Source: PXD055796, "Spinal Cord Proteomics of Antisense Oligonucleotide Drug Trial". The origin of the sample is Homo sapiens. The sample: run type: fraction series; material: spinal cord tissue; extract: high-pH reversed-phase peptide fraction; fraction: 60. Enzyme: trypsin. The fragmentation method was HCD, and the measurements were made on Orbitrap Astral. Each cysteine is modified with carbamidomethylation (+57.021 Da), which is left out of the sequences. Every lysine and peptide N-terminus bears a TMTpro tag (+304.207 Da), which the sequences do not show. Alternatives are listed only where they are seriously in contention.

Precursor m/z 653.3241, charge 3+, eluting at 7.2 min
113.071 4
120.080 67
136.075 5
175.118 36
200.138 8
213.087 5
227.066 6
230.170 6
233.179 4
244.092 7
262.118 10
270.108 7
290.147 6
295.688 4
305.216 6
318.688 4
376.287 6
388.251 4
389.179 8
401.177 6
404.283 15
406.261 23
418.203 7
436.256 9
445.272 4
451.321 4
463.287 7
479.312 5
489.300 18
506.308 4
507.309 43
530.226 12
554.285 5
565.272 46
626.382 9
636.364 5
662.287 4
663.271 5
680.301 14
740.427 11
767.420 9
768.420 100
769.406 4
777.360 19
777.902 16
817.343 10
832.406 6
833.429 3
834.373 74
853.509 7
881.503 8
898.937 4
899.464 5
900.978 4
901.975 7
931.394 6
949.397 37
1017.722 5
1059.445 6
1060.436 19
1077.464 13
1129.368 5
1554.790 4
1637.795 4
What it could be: {"TTFNIQDGPDFQDR": 0.99}
Modifications: only the fixed ones
Elemental formula: C79[13C]7H129N21[15N]2O29
Cleavages seen: 12 of 13
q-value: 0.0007
Source protein: Thioredoxin, mitochondrial (TXN2, Q99757)
Measured neutral mass: 1956.950 Da
Cleavage: one end was not made by the enzyme
Residues the ladder does not order: F3-N4
Fragment ions:
175.118,y1
290.147,y2
418.203,y3
565.272,y4
680.301,y5
777.360,y6
389.179,y6++
834.373,y7
949.397,y8
1077.464,y9
406.261,b1
507.309,b2
768.420,b4
881.503,b5
401.177,y3-NH3
662.287,y5-H2O
663.271,y5-NH3
817.343,y7-NH3
931.394,y8-H2O
1059.445,y9-H2O
1060.436,y9-NH3
530.226,y9-H2O++
489.300,b2-H2O
636.364,b3-H2O
479.312,a2
626.382,a3
740.427,a4
853.509,a5
213.087,internal-PD
244.092,internal-QD
262.118,internal-FN
270.108,internal-DGP
120.080,imm(F)
305.216,intact tag